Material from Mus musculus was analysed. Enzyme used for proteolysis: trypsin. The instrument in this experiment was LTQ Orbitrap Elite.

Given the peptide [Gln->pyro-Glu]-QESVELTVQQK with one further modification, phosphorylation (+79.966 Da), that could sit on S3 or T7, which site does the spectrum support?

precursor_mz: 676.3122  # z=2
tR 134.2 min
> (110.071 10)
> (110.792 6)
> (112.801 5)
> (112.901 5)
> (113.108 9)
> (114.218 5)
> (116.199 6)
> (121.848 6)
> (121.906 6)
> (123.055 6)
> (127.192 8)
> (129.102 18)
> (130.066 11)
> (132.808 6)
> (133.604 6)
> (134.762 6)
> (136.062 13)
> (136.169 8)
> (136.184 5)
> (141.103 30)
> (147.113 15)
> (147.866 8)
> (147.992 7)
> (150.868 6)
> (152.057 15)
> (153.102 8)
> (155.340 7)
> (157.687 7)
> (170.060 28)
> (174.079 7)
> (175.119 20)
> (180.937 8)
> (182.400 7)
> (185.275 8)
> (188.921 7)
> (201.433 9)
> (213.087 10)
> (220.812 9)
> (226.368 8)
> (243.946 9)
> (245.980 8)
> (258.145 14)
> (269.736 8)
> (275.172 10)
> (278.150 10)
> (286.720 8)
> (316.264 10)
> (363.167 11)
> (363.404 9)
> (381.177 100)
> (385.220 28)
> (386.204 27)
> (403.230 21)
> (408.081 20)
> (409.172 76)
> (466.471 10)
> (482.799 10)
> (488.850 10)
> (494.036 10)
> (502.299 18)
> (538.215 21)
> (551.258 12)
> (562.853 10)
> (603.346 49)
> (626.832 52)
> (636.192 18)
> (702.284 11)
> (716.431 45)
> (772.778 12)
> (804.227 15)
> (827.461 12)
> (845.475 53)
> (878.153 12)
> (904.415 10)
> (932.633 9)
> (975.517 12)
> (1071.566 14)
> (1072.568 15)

Site = S3; peptide = [Gln->pyro-Glu]-QES[Phospho]VELTVQQK. The observation of y5 at 603.346, y6 at 716.431 and y7 at 845.475 is consistent with S3 and inconsistent with T7.

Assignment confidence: 99%
Peak annotations:
y1 +K: 147.113
y2 +Q: 275.172
y3 +Q: 403.230
y4 +V: 502.299
y5 +T: 603.346
y6 +L: 716.431
y7 +E: 845.475
b3 +[Gln->pyro-Glu]-QES[Phospho]: 408.081
b5 +VE: 636.192
y1-18: 129.102
y2-17: 258.145
y3-18: 385.220
y3-17: 386.204
y7-18: 827.461
b4-98: 409.172
b5-98: 538.215
a2: 213.087